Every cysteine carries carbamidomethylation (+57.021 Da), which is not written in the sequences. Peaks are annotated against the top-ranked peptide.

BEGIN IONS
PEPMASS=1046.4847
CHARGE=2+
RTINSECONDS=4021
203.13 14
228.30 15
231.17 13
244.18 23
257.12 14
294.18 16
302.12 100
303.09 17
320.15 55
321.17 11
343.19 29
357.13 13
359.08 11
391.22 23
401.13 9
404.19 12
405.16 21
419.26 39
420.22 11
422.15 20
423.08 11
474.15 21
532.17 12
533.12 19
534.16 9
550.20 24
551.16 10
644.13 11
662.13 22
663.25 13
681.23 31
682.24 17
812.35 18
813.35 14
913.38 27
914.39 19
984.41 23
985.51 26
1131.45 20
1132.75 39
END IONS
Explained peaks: {"y2": 294.18, "y3": 422.15, "y4": 550.20, "y5": 681.23, "y6": 812.35, "y7": 913.38, "y8": 984.41, "y9": 1131.45, "b3": 320.15, "b4": 419.26, "b6": 662.13, "y3-H2O": 404.19, "y3-NH3": 405.16, "y4-H2O": 532.17, "y4-NH3": 533.12, "b3-H2O": 302.12, "b4-H2O": 401.13, "b6-H2O": 644.13, "a4": 391.22, "b4 isotope": 420.22, "y4-NH3 isotope": 534.16, "y4 isotope": 551.16, "y5 isotope": 682.24, "y7 isotope": 914.39}
Likeliest peptide: STMVQDIGEFATMMQQFK (prob. 99%)
Modifications: none | Theoretical neutral mass: 2090.9475 Da | Error: +3.5 ppm | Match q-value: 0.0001 | Precursor neutral mass: 2090.955 Da | Residues the ladder does not order: S1-M3, Q5-D6, I7-E9, F17-K18

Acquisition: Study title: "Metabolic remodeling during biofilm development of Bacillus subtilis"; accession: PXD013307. Source organism: Bacillus subtilis subsp. subtilis NCIB 3610 = ATCC 6051 = DSM 10. Digestion: trypsin. How were the ions fragmented? By HCD. Fragment masses are of low resolution, good to about 0.5 m/z.